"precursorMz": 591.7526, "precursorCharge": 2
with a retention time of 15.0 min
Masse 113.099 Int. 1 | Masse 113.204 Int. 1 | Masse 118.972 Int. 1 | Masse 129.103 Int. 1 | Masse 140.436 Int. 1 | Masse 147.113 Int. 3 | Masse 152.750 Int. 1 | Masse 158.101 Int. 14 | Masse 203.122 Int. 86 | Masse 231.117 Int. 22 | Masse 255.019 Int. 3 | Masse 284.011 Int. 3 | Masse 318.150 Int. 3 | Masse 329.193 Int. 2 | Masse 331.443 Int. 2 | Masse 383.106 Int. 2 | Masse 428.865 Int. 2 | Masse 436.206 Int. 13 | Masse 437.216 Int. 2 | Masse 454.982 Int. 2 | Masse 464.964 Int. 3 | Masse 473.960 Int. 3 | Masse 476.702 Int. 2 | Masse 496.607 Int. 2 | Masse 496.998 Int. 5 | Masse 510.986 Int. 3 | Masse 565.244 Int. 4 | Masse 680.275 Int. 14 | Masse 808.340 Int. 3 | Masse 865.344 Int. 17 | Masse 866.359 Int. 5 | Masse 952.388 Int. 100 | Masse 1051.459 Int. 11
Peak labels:
| m/z | ion |
|---|---|
| 129.103 | y1-H2O |
| 147.113 | y1 |
| 203.122 | a2 |
| 231.117 | b2 |
| 318.150 | b3 |
| 436.206 | y4 |
| 476.702 | y9(2+) |
| 565.244 | y5 |
| 680.275 | y6 |
| 808.340 | y7 |
| 865.344 | y8 |
| 952.388 | y9 |
| 1051.459 | y10 |
Candidates, best first:
#1 MVSGQDESSDK (99%)
Mods: none | Elemental formula: C45H75N13O22S | Calculated monoisotopic mass: 1181.4870 Da | Precursor mass error: +3.1 ppm | Explained intensity: 82% | Bonds covered: 8 of 10 | Species: Homo sapiens | Neutral mass: 1181.491 Da | Order not shown by the fragments: S8-D10

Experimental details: Sample from Homo sapiens. Cleaved with trypsin. Which fragmentation method? HCD.